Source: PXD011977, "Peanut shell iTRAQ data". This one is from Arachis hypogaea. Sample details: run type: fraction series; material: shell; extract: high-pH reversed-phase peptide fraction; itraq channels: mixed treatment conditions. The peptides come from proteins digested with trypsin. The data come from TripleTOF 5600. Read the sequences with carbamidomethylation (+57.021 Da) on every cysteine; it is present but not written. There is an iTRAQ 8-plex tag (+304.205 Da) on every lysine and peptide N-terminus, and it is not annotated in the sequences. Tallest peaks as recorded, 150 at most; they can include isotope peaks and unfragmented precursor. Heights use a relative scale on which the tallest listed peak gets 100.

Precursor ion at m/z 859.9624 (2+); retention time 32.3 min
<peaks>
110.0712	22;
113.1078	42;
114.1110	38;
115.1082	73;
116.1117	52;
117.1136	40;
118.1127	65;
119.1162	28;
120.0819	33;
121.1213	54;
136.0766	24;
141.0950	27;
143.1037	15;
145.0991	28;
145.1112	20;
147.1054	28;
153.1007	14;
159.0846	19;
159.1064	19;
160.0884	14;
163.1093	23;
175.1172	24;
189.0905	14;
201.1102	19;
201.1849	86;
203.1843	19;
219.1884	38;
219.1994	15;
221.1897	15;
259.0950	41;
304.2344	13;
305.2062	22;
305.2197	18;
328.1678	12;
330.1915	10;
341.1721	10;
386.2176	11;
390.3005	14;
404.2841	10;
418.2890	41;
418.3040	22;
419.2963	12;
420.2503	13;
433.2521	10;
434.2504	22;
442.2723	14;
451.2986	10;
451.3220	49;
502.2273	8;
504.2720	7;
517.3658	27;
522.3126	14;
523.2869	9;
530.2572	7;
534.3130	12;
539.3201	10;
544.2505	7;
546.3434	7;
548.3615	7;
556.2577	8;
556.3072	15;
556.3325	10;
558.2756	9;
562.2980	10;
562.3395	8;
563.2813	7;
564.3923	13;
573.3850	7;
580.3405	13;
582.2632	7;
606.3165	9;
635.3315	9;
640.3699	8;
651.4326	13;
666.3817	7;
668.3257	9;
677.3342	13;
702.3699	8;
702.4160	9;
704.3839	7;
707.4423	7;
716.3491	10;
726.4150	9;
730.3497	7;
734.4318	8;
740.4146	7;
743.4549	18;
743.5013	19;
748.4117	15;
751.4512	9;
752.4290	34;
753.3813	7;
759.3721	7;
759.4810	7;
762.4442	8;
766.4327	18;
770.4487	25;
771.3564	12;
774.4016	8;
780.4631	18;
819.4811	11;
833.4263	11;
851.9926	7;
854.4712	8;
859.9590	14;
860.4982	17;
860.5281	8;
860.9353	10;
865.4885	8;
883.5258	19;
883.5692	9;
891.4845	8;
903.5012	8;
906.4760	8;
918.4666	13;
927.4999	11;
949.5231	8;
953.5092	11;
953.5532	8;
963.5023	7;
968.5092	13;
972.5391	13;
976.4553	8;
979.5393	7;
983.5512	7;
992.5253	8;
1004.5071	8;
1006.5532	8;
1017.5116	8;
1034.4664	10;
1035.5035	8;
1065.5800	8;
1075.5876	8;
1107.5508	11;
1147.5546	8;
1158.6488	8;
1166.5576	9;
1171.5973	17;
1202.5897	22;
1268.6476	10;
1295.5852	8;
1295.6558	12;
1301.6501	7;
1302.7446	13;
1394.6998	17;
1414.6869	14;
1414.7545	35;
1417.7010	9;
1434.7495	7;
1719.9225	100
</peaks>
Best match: IVSFSDWEK
Confidence: strong
Modifications: only the fixed ones; Elemental formula: C66[13C]14H123N17[15N]2O22; Calculated monoisotopic mass: 1717.9500 Da; Precursor error: -23.1 ppm; Explained intensity: 25%; Measured neutral mass: 1717.910 Da; Stretches of unproven order: S3-F4, S5-D6, W7-E8
Assignments:
115.1082: reporter ion
118.1127: reporter ion
121.1213: reporter ion
116.1117: reporter ion
451.3220: y1
113.1078: reporter ion
117.1136: reporter ion
114.1110: reporter ion
119.1162: reporter ion
517.3658: b2
1202.5897: y7
418.3040: b1
766.4327: y3
390.3005: a1
968.5092: y5
953.5092: b6
1268.6476: b8
751.4512: b4
562.3395: y2-H2O
1301.6501: y8